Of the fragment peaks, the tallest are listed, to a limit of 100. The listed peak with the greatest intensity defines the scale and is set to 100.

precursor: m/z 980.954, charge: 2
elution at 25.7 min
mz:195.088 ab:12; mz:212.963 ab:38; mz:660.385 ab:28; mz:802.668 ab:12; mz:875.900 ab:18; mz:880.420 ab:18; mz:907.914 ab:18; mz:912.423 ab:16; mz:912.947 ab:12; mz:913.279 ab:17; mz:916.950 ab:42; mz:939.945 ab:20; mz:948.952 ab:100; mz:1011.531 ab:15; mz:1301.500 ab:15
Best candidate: HGPVGLVHVDAHM[Oxidation]DM[Oxidation]ADK [high]
PTMs: oxidation on M13 and oxidation on M15 | Calculated monoisotopic mass: 1959.8931 Da | Backbone bonds with an ion: 5 of 17 | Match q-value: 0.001 | Protein: Guanidino acid hydrolase, mitochondrial (AGMAT, A0A3Q1N858) | Location: 185-202 | Neutral mass: 1959.893 Da | Residues whose order the peaks leave open: P3-V7, H8-D10, A11-D17
Peaks accounted for:
948.952  parent-CH4SO^2
660.385  b7
880.420  y17-CH4SO^2
907.914  b17^2
912.423  y17^2
1011.531  b10
1301.500  y11
195.088  b2

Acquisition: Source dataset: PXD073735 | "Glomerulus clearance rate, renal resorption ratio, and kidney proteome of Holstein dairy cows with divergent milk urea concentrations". The sample was prepared from Bos taurus. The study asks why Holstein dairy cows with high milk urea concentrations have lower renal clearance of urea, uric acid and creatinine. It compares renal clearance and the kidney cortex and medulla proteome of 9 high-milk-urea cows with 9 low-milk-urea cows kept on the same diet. Conditions of this sample: strain: German Holstein; material: kidney cortex and medulla; medium: total mixed ration, 15% crude protein. Digestion was done with trypsin. Acquired on Q Exactive HF.